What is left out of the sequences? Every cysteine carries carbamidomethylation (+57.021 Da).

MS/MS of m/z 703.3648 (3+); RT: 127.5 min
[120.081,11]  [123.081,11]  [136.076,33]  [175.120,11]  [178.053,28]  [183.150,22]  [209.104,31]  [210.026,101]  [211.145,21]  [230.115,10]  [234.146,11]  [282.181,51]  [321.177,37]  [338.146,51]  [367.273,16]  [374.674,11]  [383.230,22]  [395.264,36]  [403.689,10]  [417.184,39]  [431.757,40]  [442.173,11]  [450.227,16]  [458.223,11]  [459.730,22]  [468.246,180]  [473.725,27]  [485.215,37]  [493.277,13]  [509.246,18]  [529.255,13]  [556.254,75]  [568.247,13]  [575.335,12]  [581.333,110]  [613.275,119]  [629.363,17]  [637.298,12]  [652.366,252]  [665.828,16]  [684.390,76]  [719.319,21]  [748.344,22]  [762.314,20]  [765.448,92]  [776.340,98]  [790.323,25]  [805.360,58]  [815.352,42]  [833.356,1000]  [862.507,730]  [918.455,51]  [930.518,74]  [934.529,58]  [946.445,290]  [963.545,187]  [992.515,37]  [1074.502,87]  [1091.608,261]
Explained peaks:
120.081: F immonium
136.076: Y immonium
183.150: int(PL-CO)
209.104: b2+
211.145: int(PL)
230.115: int(GAT)
234.146: y2+
282.181: int(PLA)
321.177: y3+
338.146: b3+
383.230: y7++
395.264: int(PLAI)
417.184: b8++
431.757: y8++
468.246: y4+
473.725: b9++
485.215: b4+
509.246: b10++
556.254: b5+
581.333: y5+
613.275: b6+
629.363: y13-H2O++
652.366: y6+
748.344: a7+
765.448: y7+
776.340: b7+
805.360: a8+
815.352: b8-H2O+
833.356: b8+
862.507: y8+
918.455: a9+
946.445: b9+
963.545: y9+
1074.502: b11+
1091.608: y11+
Peptide matches: {"AHEFAGYGLAGATPLAIFSSK": "near certain, 99%"}
PTMs: none; Theoretical neutral mass: 2107.0738 Da; Explained intensity: 87%; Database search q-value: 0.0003; Protein: Succinate dehydrogenase [ubiquinone] cytochrome b small subunit (A0A1Q2XCW7); Location: 18-38; Observed mass: 2107.073 Da

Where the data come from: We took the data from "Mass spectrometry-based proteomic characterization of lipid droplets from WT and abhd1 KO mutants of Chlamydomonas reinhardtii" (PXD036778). Sample source (organism): Chlamydomonas reinhardtii. Experimental condition: material: isolated lipid droplets; treatment: nitrogen starvation; genotype: abhd1-1 knockout. Digestion enzyme: trypsin. Mass spectrometer used: Q Exactive HF.